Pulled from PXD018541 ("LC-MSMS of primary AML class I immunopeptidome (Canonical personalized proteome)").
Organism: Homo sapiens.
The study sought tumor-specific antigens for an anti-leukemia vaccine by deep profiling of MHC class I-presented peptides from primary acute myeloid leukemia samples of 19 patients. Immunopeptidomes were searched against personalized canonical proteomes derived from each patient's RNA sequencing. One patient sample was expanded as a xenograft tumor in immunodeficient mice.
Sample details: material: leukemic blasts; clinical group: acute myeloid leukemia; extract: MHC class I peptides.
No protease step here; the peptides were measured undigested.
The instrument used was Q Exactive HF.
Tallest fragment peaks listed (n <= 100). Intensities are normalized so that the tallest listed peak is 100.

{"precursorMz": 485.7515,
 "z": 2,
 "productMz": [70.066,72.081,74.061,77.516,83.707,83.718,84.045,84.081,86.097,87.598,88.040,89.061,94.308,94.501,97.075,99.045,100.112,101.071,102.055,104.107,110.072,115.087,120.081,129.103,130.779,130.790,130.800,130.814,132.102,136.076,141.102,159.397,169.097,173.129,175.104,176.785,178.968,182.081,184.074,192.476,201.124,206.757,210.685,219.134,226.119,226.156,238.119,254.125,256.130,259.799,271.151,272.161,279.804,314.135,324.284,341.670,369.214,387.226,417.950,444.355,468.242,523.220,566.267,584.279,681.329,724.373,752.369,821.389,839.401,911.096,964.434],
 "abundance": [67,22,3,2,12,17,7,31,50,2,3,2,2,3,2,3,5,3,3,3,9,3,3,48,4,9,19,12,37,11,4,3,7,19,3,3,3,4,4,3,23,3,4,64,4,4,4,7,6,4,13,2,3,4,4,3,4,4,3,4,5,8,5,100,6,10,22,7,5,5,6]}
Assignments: 70.07 (Imm-P), 74.06 (Imm-T), 86.10 (Imm-L/I), 88.04 (Imm-D), 132.10 (y1), 141.10 (internal PA-CO), 169.10 (internal PA), 201.12 (y2-H2O), 219.13 (y2), 238.12 (internal PAS-H2O), 254.13 (b2-NH3), 256.13 (internal PAS), 271.15 (b2), 272.16 (y3-H2O), 314.14 (internal PTD), 369.21 (y4-H2O), 387.23 (y4), 566.27 (b5-H2O), 584.28 (b5), 681.33 (b6), 724.37 (a7), 752.37 (b7), 821.39 (b8-H2O), 839.40 (b8)
Possible sequences:
1. NRPTDPASL: high
Molecular formula: C40H67N13O15 | Calculated monoisotopic mass: 969.4880 Da | Explained intensity: 58% | Bond coverage: 5 of 8 | Measured neutral mass: 969.488 Da | Order not shown by the fragments: N1-R2, P3-D5